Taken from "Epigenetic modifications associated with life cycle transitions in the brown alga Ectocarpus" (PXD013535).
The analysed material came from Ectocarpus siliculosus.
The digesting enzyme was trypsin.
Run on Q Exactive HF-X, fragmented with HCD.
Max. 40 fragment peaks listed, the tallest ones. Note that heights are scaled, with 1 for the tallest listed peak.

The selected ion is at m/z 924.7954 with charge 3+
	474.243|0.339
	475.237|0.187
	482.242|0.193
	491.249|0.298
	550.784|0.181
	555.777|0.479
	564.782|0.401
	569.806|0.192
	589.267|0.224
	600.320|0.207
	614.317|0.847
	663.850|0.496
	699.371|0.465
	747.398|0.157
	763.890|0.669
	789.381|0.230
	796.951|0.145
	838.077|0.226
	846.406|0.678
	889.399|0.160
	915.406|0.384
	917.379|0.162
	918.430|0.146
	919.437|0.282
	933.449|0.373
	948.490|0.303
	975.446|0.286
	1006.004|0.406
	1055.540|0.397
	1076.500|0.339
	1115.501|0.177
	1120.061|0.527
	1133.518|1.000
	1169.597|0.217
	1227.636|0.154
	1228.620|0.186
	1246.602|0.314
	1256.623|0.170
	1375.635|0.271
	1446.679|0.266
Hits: {"RQPEHVFSFVVAELGTEGSIDGNQR": "99%"}
Molecular formula: C120H186N36O40
Calculated mass: 2771.3627 Da
Mass error: +0.6 ppm
Share of listed intensity explained: 63%
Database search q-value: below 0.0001
Source protein: Eukaryotic initiation factor 2 beta subunit (EIF2beta, D7G233)
Protein positions: 127-151
Taxon: Ectocarpus siliculosus
Peak labels:
* 1133.518 = y_11
* 614.317 = b_10^2+
* 846.406 = y_8
* 763.890 = b_13^2+
* 663.850 = b_11^2+
* 555.777 = b_9-H2O^2+
* 699.371 = b_12^2+
* 564.782 = b_9^2+
* 1076.500 = y_10
* 474.243 = y_4
* 1246.602 = y_12
* 491.249 = b_8^2+
* 975.446 = y_9
* 1375.635 = y_13
* 1446.679 = y_14
* 789.381 = y_7
* 589.267 = y_5
* 482.242 = b_8-H2O^2+
* 1115.501 = y_11-H2O
* 747.398 = b_6
* 1227.636 = b_10